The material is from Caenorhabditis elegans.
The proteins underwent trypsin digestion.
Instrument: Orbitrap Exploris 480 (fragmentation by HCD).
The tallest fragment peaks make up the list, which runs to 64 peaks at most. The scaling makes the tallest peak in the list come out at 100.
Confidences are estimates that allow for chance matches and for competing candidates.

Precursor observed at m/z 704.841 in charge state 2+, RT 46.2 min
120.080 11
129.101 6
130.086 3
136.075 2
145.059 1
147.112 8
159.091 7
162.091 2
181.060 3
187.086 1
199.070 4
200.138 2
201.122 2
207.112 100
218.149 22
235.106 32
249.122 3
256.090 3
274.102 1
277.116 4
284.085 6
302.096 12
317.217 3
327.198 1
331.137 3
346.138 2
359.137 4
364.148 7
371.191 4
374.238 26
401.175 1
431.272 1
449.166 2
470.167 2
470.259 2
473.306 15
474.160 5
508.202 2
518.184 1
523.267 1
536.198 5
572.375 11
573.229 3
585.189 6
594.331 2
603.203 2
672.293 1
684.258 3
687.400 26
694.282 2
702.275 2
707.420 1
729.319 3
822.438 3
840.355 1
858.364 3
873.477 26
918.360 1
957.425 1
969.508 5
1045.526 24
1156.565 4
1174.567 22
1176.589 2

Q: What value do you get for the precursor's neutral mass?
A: In daltons, 1407.667, from (m/z − 1.00728) × 2.

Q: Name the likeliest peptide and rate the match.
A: SFED[Carbamidomethyl]WDVVGVAK (90%)

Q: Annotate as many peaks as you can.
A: 120.080 = imm. F, 129.101 = y1-H2O+, 130.086 = y1-NH3+, 147.112 = y1+, 159.091 = imm. W, 200.138 = y2-H2O+, 201.122 = y2-NH3+, 207.112 = a2+, 218.149 = y2+, 235.106 = b2+, 249.122 = internal FE-CO, 274.102 = internal ED[Carbamidomethyl]-CO, 277.116 = internal FE, 284.085 = internal ED[Carbamidomethyl]-H2O, 302.096 = internal ED[Carbamidomethyl], 317.217 = y3+, 327.198 = internal VGVA, 346.138 = b3-H2O+, 364.148 = b3+, 371.191 = internal DVVG, 374.238 = y4+, 449.166 = internal FED[Carbamidomethyl], 473.306 = y5+, 474.160 = internal D[Carbamidomethyl]WD, 508.202 = a4+, 518.184 = b4-H2O+, 523.267 = y9++, 536.198 = b4+, 572.375 = y6+, 573.229 = internal D[Carbamidomethyl]WDV, 603.203 = internal ED[Carbamidomethyl]WD, 687.400 = y7+, 873.477 = y8+, 918.360 = b7-H2O+, 1045.526 = y9+, 1156.565 = y10-H2O+, 1174.567 = y10+

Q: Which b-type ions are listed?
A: b2, b3 and b4.

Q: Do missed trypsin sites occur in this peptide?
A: None present.

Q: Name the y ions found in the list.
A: y1, y2, y3, y4, y5, y6, y7, y8, y9 and y10.

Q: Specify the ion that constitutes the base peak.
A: Ion: a2+. m/z: 207.112. Corresponds to the first 2 residues (SF), charge 1+, minus CO.